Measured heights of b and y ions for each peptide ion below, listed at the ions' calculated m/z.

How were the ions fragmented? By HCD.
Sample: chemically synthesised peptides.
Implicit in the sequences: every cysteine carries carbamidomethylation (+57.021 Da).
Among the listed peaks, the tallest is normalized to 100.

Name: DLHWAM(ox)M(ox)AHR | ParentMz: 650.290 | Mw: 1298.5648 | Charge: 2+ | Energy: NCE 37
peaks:
(175.119 : 63) y1, (229.118 : 7) b2,
(312.178 : 10) y2, (366.177 : 100) b3,
(383.215 : 14) y3, (552.257 : 7) b4,
(623.294 : 8) b5, (748.323 : 15) y6,
(934.402 : 14) y7

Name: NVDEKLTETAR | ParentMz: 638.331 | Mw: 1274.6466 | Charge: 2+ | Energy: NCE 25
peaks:
(175.119 : 11) y1, (214.119 : 55) b2,
(246.156 : 4) y2, (329.146 : 23) b3,
(347.204 : 22) y3, (409.740 : 7) y7^2+,
(458.188 : 25) b4, (474.261 : 25) y8^2+,
(476.246 : 14) y4, (531.775 : 100) y9^2+,
(577.294 : 61) y5, (581.309 : 32) y10^2+,
(690.378 : 81) y6, (699.367 : 20) b6,
(800.415 : 6) b7, (818.473 : 43) y7,
(929.457 : 7) b8, (947.516 : 37) y8,
(1030.505 : 1) b9, (1062.543 : 91) y9,
(1101.542 : 3) b10

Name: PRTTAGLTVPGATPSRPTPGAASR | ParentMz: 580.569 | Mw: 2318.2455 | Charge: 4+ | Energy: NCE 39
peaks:
(175.119 : 8) y1, (262.151 : 1) y2,
(279.653 : 1) y6^2+, (292.661 : 1) b6^2+,
(333.188 : 1) y3, (349.203 : 2) b7^2+,
(355.209 : 1) b3, (366.200 : 1) y11^3+,
(378.704 : 1) y8^2+, (399.727 : 4) b8^2+,
(404.225 : 1) y4, (449.261 : 1) b9^2+,
(456.257 : 1) b4, (456.754 : 1) y9^2+,
(461.247 : 1) y5, (474.920 : 12) y15^3+,
(500.270 : 1) y10^2+, (527.294 : 4) b5,
(548.797 : 24) y11^2+, (558.299 : 4) y6,
(584.315 : 18) b6, (599.320 : 9) y12^2+,
(634.839 : 12) y13^2+, (639.350 : 1) b20^3+,
(659.347 : 1) y7, (663.350 : 48) y14^2+,
(689.371 : 1) y22^3+, (697.399 : 11) b7,
(711.876 : 100) y15^2+, (756.400 : 10) y8,
(761.410 : 2) y16^2+, (782.434 : 3) b16^2+,
(798.447 : 13) b8, (811.934 : 1) y17^2+,
(897.515 : 7) b9

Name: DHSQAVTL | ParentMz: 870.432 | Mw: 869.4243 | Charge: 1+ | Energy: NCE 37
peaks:
(233.150 : 4) y2, (253.093 : 100) b2,
(340.125 : 31) b3, (468.184 : 24) b4,
(539.221 : 22) b5

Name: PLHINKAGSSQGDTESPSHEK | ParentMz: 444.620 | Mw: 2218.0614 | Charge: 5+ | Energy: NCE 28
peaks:
(147.113 : 12) y1, (207.111 : 5) y3^2+,
(211.144 : 12) b2, (276.155 : 11) y2,
(288.169 : 5) b5^2+, (299.153 : 45) y5^2+,
(305.479 : 6) y8^3+, (335.854 : 7) b10^3+,
(342.669 : 34) y6^2+, (348.203 : 23) b3,
(378.540 : 15) b11^3+, (407.190 : 8) y7^2+,
(413.214 : 23) y3, (416.245 : 5) b8^2+,
(435.890 : 9) b13^3+, (457.714 : 41) y8^2+,
(459.761 : 7) b9^2+, (461.287 : 6) b4,
(500.246 : 26) y4, (503.277 : 22) b10^2+,
(506.222 : 9) y15^3+, (515.228 : 13) y9^2+,
(543.739 : 37) y10^2+, (567.307 : 7) b11^2+,
(595.817 : 9) b12^2+, (597.299 : 100) y5,
(653.331 : 19) b13^2+, (684.331 : 85) y6,
(703.855 : 7) b14^2+, (813.374 : 19) y7,
(914.421 : 6) y8

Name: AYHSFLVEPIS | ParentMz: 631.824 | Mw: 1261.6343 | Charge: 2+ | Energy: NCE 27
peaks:
(106.050 : 2) y1, (110.071 : 1) H immonium,
(219.134 : 5) y2, (235.108 : 1) b2,
(316.187 : 48) y3, (360.179 : 1) b6^2+,
(372.167 : 6) b3, (409.713 : 3) b7^2+,
(445.229 : 6) y4, (459.199 : 4) b4,
(474.235 : 13) b8^2+, (522.761 : 33) b9^2+,
(579.303 : 2) b10^2+, (606.267 : 11) b5,
(719.351 : 29) b6, (818.420 : 39) b7,
(947.462 : 100) b8, (1044.515 : 2) b9,
(1157.599 : 2) b10

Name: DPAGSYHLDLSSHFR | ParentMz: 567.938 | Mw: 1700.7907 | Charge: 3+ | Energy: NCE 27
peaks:
(175.119 : 3) y1, (213.087 : 22) b2,
(230.127 : 1) y3^2+, (273.643 : 1) y4^2+,
(284.124 : 16) b3, (317.159 : 2) y5^2+,
(322.187 : 3) y2, (341.146 : 4) b4,
(364.654 : 3) b7^2+, (373.701 : 6) y6^2+,
(421.196 : 4) b8^2+, (428.178 : 2) b5,
(459.246 : 3) y3, (478.709 : 3) b9^2+,
(487.756 : 3) y8^2+, (535.251 : 1) b10^2+,
(546.278 : 7) y4, (556.286 : 22) y9^2+,
(578.767 : 1) b11^2+, (591.241 : 1) b6,
(633.310 : 13) y5, (637.817 : 8) y10^2+,
(681.333 : 30) y11^2+, (709.844 : 100) y12^2+,
(728.300 : 3) b7, (745.363 : 94) y13^2+,
(746.394 : 12) y6, (793.889 : 4) y14^2+,
(841.384 : 1) b8, (861.421 : 19) y7,
(956.411 : 3) b9, (974.505 : 10) y8,
(1111.564 : 2) y9